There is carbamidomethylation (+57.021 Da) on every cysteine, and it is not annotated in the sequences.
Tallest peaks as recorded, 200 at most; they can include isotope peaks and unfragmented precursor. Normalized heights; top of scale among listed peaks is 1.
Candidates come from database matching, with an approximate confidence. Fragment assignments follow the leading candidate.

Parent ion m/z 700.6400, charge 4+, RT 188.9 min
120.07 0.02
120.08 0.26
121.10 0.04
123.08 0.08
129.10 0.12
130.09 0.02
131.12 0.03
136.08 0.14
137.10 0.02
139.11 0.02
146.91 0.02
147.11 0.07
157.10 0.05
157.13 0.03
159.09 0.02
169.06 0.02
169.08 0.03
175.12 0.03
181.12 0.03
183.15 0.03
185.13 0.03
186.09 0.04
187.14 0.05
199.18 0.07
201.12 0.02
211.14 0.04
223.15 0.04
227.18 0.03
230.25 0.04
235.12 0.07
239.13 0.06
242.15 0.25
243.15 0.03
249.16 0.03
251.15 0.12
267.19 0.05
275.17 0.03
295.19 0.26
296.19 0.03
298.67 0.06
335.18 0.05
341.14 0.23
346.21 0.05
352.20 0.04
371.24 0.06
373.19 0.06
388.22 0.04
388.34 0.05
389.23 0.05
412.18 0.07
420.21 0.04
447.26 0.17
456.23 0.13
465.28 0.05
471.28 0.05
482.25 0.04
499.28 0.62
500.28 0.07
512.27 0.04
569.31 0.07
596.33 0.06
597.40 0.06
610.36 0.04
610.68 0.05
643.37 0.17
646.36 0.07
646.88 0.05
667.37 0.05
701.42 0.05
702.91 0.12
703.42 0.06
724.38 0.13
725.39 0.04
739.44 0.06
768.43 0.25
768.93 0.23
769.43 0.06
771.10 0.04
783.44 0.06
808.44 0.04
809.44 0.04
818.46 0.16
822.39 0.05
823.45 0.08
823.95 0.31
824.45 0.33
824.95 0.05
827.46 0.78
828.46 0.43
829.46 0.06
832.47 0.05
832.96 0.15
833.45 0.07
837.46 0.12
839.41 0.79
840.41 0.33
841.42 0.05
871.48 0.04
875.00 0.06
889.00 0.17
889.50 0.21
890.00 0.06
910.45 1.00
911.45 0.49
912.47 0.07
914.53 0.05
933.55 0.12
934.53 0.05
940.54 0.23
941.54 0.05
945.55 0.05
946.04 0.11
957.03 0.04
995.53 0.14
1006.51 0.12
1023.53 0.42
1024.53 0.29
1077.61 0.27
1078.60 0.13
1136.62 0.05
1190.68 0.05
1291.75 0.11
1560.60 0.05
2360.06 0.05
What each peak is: 147.11 y1, 275.17 y2, 346.21 y3, 447.26 y4, 643.37 y6, 827.46 y8, 940.54 y9, 1077.61 y10, 1190.68 y11, 1291.75 y12, 646.36 y12 2+, 702.91 y13 2+, 768.43 y14 2+, 832.47 y15 2+, 889.00 y16 2+, 945.55 y17 2+, 499.28 b3, 596.33 b4, 298.67 b4 2+, 667.37 b5, 724.38 b6, 839.41 b7, 420.21 b7 2+, 910.45 b8, 1023.53 b9, 512.27 b9 2+, 1136.62 b10, 129.10 y1-H2O, 130.09 y1-NH3, 823.45 y15-H2O 2+, 823.95 y15-NH3 2+, 482.25 b3-NH3, 822.39 b7-NH3, 1006.51 b9-NH3, 471.28 a3, 995.53 a9, 157.13 int. AL-CO, 183.15 int. LP-CO, 185.13 int. AL, 199.18 int. LL-CO, 201.12 int. VT, 211.14 int. LP, 223.15 int. IH-CO, 227.18 int. LL, 242.15 int. LQ, 251.15 int. IH, 341.14 int. PAGD, 352.20 int. TIH, 373.19 int. LQM, 412.18 int. PAGDA, 465.28 int. ITIH, 159.09 immonium W, 243.15 int. LQ isotope, 500.28 b3 isotope, 703.42 y13 2+ isotope, 768.93 y14 2+ isotope, 769.43 y14 2+ 2nd isotope, 824.45 y15-NH3 2+ isotope, 824.95 y15-NH3 2+ 2nd isotope, 828.46 y8 isotope, 829.46 y8 2nd isotope, 840.41 b7 isotope, 841.42 b7 2nd isotope, 889.50 y16 2+ isotope, 890.00 y16 2+ 2nd isotope, 911.45 b8 isotope, 941.54 y9 isotope, 1024.53 b9 isotope
Top candidate: (+43.01)-RWLPAGDALLQMITIHLPSPVTAQK
ID confidence: very high, 99%
PTMs: carbamylation on the N-terminus | Matched intensity: 75% | Backbone bonds with an ion: 20 of 24 | Organism: Homo sapiens | Residues the ladder does not order: R1-L3, P18-S19, P20-V21

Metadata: The sample derives from Homo sapiens. The sample: run type: fraction series; strain: HEK293; material: cells; dose: 1 mg peptide; fraction: 06. Protein cleavage by trypsin. The fragmentation method was HCD.